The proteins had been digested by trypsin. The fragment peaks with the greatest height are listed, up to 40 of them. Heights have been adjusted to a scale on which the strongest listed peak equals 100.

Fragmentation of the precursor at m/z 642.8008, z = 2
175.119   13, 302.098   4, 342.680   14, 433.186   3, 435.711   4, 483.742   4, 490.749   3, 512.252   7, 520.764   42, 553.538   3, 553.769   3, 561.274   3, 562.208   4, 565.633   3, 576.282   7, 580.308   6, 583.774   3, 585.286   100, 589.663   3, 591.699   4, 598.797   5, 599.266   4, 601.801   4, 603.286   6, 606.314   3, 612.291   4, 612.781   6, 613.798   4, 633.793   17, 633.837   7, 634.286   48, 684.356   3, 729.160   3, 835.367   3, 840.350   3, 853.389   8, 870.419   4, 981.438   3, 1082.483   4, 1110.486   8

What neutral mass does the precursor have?
The calculation (m/z − 1.00728) × 2 returns 1283.587 Da.

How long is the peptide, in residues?
Residue count: 11.

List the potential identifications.
DEGLGESHRER
Probability correct: 0.99
Close rivals: nothing close

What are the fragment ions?
y1+ 175.119; b3+ 302.098; y5++ 342.680; y7++ 435.711; y8-NH3++ 483.742; y9-NH3++ 512.252; y9++ 520.764; y10-H2O++ 576.282; y10++ 585.286; p-H2O++ 633.793; p-NH3++ 634.286; y5+ 684.356; y7-NH3+ 853.389; y7+ 870.419; b9+ 981.438; a10+ 1082.483; b10+ 1110.486

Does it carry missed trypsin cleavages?
Yes, 1; the enzyme did not cut after R9.

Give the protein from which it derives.
Acetyl-CoA carboxylase ACC1 (ACC1, S8FE00), residues 1398 to 1408.

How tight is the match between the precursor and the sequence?
The calculated m/z comes out at 642.8000, for an error of +1.2 ppm.

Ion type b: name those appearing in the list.
b3, b9 and b10.